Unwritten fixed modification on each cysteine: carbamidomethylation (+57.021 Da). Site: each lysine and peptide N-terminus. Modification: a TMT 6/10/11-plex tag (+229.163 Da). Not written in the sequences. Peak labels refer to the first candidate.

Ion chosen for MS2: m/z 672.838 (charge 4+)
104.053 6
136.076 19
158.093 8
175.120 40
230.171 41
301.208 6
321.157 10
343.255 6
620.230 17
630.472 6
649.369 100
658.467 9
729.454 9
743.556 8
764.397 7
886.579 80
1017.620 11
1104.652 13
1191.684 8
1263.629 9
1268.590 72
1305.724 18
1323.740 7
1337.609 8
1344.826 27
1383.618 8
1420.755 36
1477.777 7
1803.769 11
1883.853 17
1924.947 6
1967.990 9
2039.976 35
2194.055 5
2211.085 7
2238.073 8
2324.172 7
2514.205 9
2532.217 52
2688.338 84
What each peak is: 175.12 y1, 649.37 y5, 764.40 y6, 1268.59 y10, 1383.62 y11, 301.21 b1, 658.47 b2, 886.58 b4, 1017.62 b5, 1104.65 b6, 1191.68 b7, 1305.72 b8, 1420.76 b9, 1477.78 b10, 1924.95 b13, 2039.98 b14, 2238.07 b16, 2514.21 b18, 158.09 y1-17, 321.16 y2-17, 630.47 a2, 743.56 a3, 2688.34 prec, 104.05 imm M, 136.08 imm Y, 230.17 cleaved tag
Candidate sequences:
1) AKIDMSSNN(deam)GCMRDPTLYR, 0.99
Elemental formula: C106[13C]8H188N30[15N]2O36S3
Theoretical neutral mass: 2687.3235 Da
Matched intensity: 77%
Backbone bonds with an ion: 13 of 18
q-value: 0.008
Observed mass: 2687.323 Da

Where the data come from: The sample was sourced from Homo sapiens. The sample: strain: iPSC line with NKX2-1 GFP and SFTPC tdTomato reporters; material: iPSC-derived alveolar epithelial type 2 cells; genotype: doxycycline-inducible KRAS G12D in AAVS1; extract: whole proteome; tmt mix: doxycycline vs vehicle. Proteolysis was carried out with trypsin. MS used: Q Exactive HF-X. Processing: isotope clusters collapsed and converted to charge 1; other peaks left as measured.